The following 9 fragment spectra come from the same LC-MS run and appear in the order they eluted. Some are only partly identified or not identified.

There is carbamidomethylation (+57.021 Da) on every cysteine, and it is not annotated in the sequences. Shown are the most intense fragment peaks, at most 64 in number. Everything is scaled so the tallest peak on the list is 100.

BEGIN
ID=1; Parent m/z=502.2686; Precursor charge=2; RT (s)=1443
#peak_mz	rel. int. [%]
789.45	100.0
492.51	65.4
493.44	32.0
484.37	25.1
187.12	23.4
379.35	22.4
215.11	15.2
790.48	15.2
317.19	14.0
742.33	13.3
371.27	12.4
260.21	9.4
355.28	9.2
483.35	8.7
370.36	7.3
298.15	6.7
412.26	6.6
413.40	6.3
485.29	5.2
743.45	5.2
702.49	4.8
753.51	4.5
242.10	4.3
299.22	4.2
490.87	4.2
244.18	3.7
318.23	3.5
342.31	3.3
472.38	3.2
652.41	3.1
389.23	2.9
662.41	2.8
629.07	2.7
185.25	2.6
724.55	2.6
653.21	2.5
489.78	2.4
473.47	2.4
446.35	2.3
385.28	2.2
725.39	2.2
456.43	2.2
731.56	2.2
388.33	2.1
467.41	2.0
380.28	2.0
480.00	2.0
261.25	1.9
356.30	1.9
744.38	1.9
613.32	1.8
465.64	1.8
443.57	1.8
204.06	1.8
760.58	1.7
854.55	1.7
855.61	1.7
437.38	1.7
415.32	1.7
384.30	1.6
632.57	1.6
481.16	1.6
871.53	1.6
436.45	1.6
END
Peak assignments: 244.18 y2 +PK, 472.38 y4 +DL, 702.49 y6 +TE, 789.45 y7 +S, 215.11 b2 +TI, 385.28 b4-H2O, 742.33 b7-H2O, 187.12 a2, 743.45 b7-H2O isotope, 790.48 y7 isotope
Putative peptide: TISTEDLPK
Estimated confidence: speculative
Runners-up: n/a
Observed mass: 1002.523 Da

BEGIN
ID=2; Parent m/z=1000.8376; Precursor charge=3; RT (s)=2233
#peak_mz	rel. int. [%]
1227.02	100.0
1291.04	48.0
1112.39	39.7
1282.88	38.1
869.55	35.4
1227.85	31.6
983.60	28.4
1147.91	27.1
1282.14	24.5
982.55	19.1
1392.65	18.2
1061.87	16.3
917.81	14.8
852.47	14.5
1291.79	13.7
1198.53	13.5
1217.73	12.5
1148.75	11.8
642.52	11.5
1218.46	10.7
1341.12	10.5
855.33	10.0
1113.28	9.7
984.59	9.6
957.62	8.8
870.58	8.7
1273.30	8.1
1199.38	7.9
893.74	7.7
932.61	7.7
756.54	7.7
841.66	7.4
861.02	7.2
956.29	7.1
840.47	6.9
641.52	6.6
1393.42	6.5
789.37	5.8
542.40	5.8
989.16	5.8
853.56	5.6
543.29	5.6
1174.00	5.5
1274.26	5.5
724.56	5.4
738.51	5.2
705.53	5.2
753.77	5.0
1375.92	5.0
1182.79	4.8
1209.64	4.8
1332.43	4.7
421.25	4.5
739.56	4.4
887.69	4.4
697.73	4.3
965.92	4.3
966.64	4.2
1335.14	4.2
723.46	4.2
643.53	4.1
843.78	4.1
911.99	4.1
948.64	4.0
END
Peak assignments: 789.37 y14^2, 932.61 y17^2 +NAT, 1061.87 y19^2 +EE, 1112.39 y20^2 +T, 1147.91 y21^2 +A, 1198.53 y22^2 +T, 1227.02 y23^2 +G, 1291.04 y24^2 +Q, 917.81 y26^3 +AV, 421.25 b4, 1392.65 b26^2, 1217.73 y23-H2O^2, 1282.14 y24-NH3^2 or y24-H2O^2
Putative peptide: YSAVQGTATEENATAIQREAVQHIVDAK
Estimated confidence: good
Runners-up: n/a
Molecular formula: C127H206N38O46 | Bond coverage: 10 of 27 | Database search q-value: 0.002 | Protein's organism: Bacillus subtilis | Observed mass: 2999.491 Da | Residues the ladder does not order: Y1-S2, A3-V4, N12-T14, A15-D26, A27-K28

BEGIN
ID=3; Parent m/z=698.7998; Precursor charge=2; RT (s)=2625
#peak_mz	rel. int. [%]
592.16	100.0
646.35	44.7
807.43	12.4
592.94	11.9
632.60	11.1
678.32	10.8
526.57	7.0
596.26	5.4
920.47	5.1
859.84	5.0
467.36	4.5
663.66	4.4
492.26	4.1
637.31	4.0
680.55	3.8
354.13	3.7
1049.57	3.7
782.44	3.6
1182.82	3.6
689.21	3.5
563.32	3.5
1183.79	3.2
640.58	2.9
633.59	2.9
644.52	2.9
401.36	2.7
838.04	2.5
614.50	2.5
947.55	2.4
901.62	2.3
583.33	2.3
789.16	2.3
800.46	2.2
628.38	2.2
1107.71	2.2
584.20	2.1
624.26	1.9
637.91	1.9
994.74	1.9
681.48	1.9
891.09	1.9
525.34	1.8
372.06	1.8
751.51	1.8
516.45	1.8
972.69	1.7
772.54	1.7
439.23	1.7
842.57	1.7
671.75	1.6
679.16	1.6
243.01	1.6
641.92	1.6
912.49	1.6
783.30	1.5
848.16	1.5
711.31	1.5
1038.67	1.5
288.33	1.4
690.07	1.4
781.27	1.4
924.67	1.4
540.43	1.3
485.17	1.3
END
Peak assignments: -
Putative peptide: unidentified
Observed mass: 1395.585 Da

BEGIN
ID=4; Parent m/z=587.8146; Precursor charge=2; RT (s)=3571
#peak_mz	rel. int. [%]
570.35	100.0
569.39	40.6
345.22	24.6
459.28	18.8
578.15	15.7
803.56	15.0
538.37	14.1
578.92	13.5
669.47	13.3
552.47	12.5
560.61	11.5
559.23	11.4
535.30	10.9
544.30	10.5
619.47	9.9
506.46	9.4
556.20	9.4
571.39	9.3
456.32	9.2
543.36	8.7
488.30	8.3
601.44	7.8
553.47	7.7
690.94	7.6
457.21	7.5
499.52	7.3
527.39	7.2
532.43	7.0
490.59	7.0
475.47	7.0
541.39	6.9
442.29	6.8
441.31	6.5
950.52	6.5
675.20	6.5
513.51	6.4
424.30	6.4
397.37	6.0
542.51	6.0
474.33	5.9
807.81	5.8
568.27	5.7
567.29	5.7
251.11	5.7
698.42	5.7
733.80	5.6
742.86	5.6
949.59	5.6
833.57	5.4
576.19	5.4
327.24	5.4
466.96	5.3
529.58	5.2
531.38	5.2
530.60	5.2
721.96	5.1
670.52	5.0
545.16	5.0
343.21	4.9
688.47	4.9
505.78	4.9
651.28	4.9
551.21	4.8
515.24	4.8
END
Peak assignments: -
Putative peptide: unassigned
Observed mass: 1173.615 Da

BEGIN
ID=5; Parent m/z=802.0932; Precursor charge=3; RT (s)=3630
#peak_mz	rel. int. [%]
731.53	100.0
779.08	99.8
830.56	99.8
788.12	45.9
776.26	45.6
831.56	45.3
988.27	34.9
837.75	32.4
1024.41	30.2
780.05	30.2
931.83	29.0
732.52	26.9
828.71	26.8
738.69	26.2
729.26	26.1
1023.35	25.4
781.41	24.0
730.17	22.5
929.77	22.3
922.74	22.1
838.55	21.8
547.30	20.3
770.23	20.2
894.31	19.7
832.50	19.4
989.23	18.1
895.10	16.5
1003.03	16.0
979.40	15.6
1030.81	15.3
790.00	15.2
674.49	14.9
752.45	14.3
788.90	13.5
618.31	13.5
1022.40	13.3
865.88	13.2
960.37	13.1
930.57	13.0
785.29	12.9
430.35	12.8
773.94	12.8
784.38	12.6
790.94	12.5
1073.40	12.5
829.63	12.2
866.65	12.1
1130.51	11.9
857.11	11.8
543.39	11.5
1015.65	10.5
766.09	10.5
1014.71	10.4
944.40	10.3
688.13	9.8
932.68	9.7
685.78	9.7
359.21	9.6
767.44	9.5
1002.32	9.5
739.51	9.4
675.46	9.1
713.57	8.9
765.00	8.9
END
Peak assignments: 731.53 y7, 830.56 y8 +V, 929.77 y9 +V, 1030.81 y10 +T, 688.13 b13^2, 738.69 b14^2 +T, 788.12 b15^2 +V, 837.75 b16^2 +V, 1073.40 b21^2, 779.08 b15-H2O^2, 359.21 y3 or b4, 430.35 y4 or b5, 543.39 y5 or b6, 674.49 y6 or b7, 865.88 b17^2 or y16^2, 931.83 y17^2 or b18^2, 988.27 y18^2 or b19^2, 1014.71 b20-H2O^2 or y19-H2O^2, 732.52 y7 isotope, 831.56 y8 isotope
Putative peptide: GETAAIMNDRSVETVVGMLAVLK
Estimated confidence: firm
Runners-up: n/a
Molecular formula: C102H178N28O34S2 | Bond coverage: 5 of 22 | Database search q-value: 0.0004 | Protein's organism: Bacillus subtilis | Observed mass: 2403.258 Da | Residues the ladder does not order: G1-E13, G17-V21, L22-K23

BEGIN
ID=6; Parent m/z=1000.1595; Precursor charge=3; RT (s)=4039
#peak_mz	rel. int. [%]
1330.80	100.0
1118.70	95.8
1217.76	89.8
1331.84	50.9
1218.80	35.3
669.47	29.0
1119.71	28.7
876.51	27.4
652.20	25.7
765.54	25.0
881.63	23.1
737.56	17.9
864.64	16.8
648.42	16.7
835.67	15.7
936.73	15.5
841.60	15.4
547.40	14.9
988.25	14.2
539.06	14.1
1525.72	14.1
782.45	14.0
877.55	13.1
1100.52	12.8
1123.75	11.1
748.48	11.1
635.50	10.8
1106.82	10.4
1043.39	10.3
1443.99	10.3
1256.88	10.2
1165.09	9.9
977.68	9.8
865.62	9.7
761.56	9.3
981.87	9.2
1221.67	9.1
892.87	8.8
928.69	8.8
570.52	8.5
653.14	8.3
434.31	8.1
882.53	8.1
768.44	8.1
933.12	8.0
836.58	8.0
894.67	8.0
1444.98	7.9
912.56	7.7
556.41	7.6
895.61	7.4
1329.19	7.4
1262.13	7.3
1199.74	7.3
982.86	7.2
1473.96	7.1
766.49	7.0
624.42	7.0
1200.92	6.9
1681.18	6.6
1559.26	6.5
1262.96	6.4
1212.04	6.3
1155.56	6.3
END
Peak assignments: 841.60 y7, 912.56 y8 +A, 737.56 y13^2, 835.67 y15^2 +PV, 892.87 y16^2 +D, 936.73 y17^2 +S, 1100.52 y20^2 +NTI, 1165.09 y21^2 +E, 1221.67 y22^2 +L, 1525.72 b14, 782.45 b7-NH3, 1043.39 y9 or y19^2
Putative peptide: DINTILENTISDPVGPEFMAPPTREEI
Estimated confidence: good
Runners-up: n/a
Molecular formula: C131H208N32O46S | Bond coverage: 9 of 26 | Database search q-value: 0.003 | Protein's organism: Bacillus subtilis | Observed mass: 2997.457 Da | Residues the ladder does not order: D1-I5, N8-I10, P13-V14, G15-M19, P21-I27

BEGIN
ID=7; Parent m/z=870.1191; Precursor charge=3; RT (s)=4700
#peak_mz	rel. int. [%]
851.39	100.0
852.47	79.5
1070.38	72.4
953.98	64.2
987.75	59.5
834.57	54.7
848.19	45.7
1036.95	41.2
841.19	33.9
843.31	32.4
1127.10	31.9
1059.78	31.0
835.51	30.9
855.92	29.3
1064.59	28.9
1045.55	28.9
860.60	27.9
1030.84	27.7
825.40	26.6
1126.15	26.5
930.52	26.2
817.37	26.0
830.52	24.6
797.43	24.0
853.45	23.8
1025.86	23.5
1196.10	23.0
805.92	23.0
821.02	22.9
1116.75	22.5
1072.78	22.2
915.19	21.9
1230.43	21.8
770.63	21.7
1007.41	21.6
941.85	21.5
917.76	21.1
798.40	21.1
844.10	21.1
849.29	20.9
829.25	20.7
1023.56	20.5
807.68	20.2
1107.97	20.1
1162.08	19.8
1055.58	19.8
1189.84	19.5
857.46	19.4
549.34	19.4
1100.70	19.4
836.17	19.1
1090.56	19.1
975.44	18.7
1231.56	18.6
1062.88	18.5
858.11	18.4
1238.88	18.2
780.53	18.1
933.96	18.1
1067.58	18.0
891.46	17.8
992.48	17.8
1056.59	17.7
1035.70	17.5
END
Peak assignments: -
Putative peptide: unidentified
Observed mass: 2607.335 Da

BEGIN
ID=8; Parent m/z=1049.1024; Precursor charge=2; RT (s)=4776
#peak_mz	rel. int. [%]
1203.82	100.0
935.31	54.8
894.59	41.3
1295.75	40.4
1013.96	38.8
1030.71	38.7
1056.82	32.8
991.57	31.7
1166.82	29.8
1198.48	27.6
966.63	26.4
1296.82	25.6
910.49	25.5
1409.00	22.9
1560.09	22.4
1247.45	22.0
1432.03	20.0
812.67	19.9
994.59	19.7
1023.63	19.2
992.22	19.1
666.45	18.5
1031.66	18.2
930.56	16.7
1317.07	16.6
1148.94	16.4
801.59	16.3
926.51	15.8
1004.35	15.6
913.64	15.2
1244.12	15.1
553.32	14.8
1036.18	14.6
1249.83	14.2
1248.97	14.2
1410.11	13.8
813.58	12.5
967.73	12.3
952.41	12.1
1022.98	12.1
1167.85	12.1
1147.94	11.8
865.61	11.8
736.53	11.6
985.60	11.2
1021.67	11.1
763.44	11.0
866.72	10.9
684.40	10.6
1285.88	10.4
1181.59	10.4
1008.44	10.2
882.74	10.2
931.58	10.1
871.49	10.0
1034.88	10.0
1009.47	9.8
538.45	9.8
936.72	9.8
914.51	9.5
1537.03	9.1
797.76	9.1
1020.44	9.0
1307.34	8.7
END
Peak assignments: 812.67 y8, 1056.82 y10 +PF, 1203.82 y11 +F, 1317.07 y12 +L, 1432.03 y13 +D, 1560.09 y14 +Q, 935.31 y17^2 +PIV, 991.57 y18^2 +L, 538.45 b5, 666.45 b6 +Q, 894.59 b8 +DL, 1285.88 b11 +FPF, 763.44 b7-H2O, 1023.63 b9-H2O, 813.58 y8 isotope
Putative peptide: DLPIVQDLFPFPVTAAILK
Estimated confidence: good
Runners-up: n/a
Molecular formula: C102H161N21O26 | Bond coverage: 8 of 18 | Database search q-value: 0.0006 | Protein's organism: Bacillus subtilis | Observed mass: 2096.190 Da | Residues the ladder does not order: P3-V5, P10-F11, P12-K19

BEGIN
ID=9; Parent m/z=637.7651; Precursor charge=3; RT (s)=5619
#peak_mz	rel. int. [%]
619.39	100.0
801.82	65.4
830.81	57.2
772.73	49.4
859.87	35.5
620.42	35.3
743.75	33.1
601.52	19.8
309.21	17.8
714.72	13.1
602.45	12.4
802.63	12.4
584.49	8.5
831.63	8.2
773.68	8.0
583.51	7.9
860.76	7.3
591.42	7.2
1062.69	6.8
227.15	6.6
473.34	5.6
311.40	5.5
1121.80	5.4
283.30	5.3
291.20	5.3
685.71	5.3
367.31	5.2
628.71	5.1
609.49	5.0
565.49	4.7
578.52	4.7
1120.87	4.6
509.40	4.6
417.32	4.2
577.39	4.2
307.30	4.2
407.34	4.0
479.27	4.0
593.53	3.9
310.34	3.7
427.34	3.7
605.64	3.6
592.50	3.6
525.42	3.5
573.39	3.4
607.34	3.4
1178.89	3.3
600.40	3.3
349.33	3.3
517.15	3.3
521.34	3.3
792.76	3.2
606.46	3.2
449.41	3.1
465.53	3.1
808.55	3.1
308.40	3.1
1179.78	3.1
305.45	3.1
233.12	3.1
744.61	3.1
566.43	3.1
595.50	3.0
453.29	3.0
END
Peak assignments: -
Putative peptide: no reliable match
Observed mass: 1910.273 Da

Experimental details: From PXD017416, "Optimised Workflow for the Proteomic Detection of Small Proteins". The specimen is from Bacillus subtilis subsp. subtilis str. 168. Sample conditions: strain: 168 trp+; material: cells (intracellular proteins); extract: Lys-C digest; method: LTQ Orbitrap Elite, CID. The fragmentation method was CID. Low-resolution MS/MS; allow 0.5 m/z on fragment masses.